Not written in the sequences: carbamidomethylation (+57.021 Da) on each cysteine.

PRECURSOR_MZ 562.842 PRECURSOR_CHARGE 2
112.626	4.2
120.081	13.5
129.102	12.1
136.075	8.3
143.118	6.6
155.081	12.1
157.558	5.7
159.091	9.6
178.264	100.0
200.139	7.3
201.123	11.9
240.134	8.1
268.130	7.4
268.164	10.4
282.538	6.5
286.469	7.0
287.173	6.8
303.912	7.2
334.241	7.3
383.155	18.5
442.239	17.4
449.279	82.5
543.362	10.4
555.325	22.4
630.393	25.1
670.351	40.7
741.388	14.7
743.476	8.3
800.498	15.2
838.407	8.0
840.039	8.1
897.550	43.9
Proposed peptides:
* GGLPGLSAALLR (confidence 90%)
Modifications: none
Matched intensity: 36%
Bond coverage: 5 of 11
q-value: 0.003
Protein match: Succinate-semialdehyde dehydrogenase (ALDH5A1, A0A096NLC1)
Residues: 49-60
Neutral mass: 1123.669 Da
Peptide ends: one end was not made by the enzyme
Fragment matches: 543.362 = y5, 630.393 = y6, 743.476 = y7, 800.498 = y8, 897.550 = y9, 449.279 = y9²⁺, 200.139 = a3, 268.164 = int GLP

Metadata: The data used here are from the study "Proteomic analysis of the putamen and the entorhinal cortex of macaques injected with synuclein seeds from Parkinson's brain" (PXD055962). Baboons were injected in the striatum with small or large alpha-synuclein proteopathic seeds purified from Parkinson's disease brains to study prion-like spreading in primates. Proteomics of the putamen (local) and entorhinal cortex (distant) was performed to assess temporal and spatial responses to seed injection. Sample conditions: organism: Papio (baboon). Proteins were cut into peptides with trypsin. Mass spectrometer Orbitrap Fusion Lumos, fragmentation HCD.